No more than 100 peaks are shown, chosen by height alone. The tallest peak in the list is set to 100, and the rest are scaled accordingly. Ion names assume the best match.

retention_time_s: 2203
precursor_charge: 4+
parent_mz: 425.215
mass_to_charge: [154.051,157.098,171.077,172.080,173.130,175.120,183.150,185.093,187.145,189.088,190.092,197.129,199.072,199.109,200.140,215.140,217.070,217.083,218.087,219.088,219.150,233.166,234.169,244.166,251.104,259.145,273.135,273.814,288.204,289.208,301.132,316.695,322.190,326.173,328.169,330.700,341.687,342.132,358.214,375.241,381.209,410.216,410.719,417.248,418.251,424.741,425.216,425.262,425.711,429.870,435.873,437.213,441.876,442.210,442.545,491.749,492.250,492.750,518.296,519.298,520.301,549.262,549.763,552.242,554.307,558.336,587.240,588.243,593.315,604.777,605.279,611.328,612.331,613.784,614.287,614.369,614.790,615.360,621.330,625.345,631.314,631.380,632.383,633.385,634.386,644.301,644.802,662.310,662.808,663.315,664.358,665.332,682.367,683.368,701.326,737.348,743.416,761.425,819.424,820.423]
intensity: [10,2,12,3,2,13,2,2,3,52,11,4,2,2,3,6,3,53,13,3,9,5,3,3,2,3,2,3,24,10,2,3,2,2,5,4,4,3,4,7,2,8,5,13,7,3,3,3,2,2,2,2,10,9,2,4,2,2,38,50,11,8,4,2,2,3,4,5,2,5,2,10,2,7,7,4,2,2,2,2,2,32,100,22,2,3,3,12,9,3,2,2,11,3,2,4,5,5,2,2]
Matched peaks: 175.120 [y(1)], 288.204 [y(2)], 417.248 [y(3)], 611.328 [y(4)], 682.367 [y(5)], 341.687 [y(5)^2], 819.424 [y(6)], 410.216 [y(6)^2], 273.814 [y(6)^3], 491.749 [y(7)^2], 328.169 [y(7)^3], 549.262 [y(8)^2], 613.784 [y(9)^2], 662.310 [y(10)^2], 441.876 [y(10)^3], 375.241 [b(3)], 593.315 [y(4)-H2O], 664.358 [y(5)-H2O], 604.777 [y(9)-H2O^2], 259.145 [b(2)-NH3], 358.214 [b(3)-NH3], 425.216 [precursor^4], 326.173 [int(VPE)], 342.132 [int(PED)], 437.213 [int(H(+57.02)EI)], 289.208 [y(2) isotope], 410.719 [y(6)^2 isotope], 418.251 [y(3) isotope], 442.210 [y(10)^3 isotope], 442.545 [y(10)^3 2nd isotope], 492.250 [y(7)^2 isotope], 492.750 [y(7)^2 2nd isotope], 549.763 [y(8)^2 isotope], 605.279 [y(9)-H2O^2 isotope], 612.331 [y(4) isotope], 614.287 [y(9)^2 isotope], 614.790 [y(9)^2 2nd isotope], 662.808 [y(10)^2 isotope], 663.315 [y(10)^2 2nd isotope], 683.368 [y(5) isotope], 820.423 [y(6) isotope]
Potential peptides:
1) KFVPEDYHAH(+57.02)EIR	probable
Modified residues: carbamidomethylation on H10
Molecular formula: C77H112N22O22
Calculated monoisotopic mass: 1696.8322 Da
Intensity explained: 31%
Bonds covered: 10 of 12
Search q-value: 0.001
Measured neutral mass: 1696.831 Da

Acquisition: Digestion of the proteins employed trypsin. The mass spectrometer used was Orbitrap Fusion, with HCD as the fragmentation method.